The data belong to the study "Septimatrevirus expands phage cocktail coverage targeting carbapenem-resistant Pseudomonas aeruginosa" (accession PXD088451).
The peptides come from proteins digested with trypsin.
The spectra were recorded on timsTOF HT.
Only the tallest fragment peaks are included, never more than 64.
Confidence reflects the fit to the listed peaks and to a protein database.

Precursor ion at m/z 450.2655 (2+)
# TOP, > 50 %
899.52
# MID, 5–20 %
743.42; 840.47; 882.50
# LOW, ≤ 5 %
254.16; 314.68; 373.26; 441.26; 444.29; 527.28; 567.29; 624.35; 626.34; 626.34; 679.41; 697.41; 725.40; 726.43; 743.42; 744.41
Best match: RPW(ox)AVVR (0.85)
Elemental formula: C41H66N14O9; Intensity explained: 80%; Measured neutral mass: 898.516 Da; Residues the ladder does not order: none
Annotated peaks: 254.16 [b2]; 373.26 [y3]; 441.26 [precursor-H2O²⁺]; 444.29 [y4]; 527.28 [b4]; 626.34 [b5]; 697.41 [a6]; 725.40 [b6]; 743.42 [y6]; 899.52 [precursor]